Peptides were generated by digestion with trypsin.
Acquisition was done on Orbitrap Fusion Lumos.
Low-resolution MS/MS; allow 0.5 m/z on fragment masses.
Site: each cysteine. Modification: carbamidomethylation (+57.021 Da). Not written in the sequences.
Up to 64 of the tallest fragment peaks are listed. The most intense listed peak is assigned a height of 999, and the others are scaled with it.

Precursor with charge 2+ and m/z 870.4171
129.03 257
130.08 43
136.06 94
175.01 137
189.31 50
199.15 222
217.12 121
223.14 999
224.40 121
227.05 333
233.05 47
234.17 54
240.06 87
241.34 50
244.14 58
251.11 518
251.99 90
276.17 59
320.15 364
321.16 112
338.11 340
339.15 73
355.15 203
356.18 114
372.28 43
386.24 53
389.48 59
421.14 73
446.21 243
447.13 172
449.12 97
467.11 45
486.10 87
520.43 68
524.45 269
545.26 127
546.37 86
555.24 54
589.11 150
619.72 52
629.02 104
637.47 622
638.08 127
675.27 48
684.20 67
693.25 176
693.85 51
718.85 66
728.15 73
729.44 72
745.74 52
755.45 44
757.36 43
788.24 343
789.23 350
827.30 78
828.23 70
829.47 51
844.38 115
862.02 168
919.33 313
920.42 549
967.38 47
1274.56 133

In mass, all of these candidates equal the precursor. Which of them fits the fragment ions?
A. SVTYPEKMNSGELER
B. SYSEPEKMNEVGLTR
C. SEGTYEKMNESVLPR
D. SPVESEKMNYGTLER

B: SYSEPEKMNEVGLTR.

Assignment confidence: confident
Interpreted peaks: a2 = 223.14, y11^2+ = 637.47, b2 = 251.11, b3-H2O = 320.15, y7 = 788.24, b3 = 338.11, y8 = 919.33, y9^2+ = 524.45, y4 = 446.21, b6 = 693.25, y1 = 175.01, y5 = 545.26, b4-H2O = 449.12, imm. Y = 136.06, y2 = 276.17, b6-H2O = 675.27, b2-H2O = 233.05, b4 = 467.11, y3-NH3 = 372.28